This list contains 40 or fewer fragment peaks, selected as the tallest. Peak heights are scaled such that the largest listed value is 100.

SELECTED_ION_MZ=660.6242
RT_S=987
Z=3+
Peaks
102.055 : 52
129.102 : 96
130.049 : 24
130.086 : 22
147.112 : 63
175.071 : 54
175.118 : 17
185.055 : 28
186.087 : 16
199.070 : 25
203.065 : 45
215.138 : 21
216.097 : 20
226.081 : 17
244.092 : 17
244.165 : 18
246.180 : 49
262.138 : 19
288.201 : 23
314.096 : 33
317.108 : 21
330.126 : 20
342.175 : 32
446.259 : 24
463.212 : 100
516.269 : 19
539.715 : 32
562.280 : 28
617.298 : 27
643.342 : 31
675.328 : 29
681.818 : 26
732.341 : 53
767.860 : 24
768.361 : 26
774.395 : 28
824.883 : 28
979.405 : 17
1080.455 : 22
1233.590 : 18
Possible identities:
1. DSENATESDEKVNDAEVK [very high, 99%]
Modified residues: none
Formula: C78H126N22O38
Calculated mass: 1978.8603 Da
Precursor error: -4.8 ppm
Intensity explained: 64%
Backbone bonds with an ion: 12 of 17
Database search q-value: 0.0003
Measured neutral mass: 1978.851 Da
Assigned peaks: imm. E (102.055); y1-H2O (129.102); y1-NH3 (130.086); y1 (147.112); a2 (175.071); b2-H2O (185.055); internal-NA (186.087); b2 (203.065); internal-EN-CO (216.097); internal-EN-H2O (226.081); internal-EN (244.092); y2 (246.180); b3-H2O (314.096); y4 (446.259); y9++ (516.269); y11++ (617.298); y6 (675.328); y12++ (681.818); y13++ (732.341); y14++ (767.860); y14++ isotope (768.361); y7 (774.395); y15++ (824.883); y11 (1233.590)

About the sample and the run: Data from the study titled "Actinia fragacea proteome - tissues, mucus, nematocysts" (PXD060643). The biological material was derived from Actinia fragacea. Experimental condition: extract: SDT buffer protein extract, trypsin digest. The protease here was trypsin. Instrument | Q Exactive HF.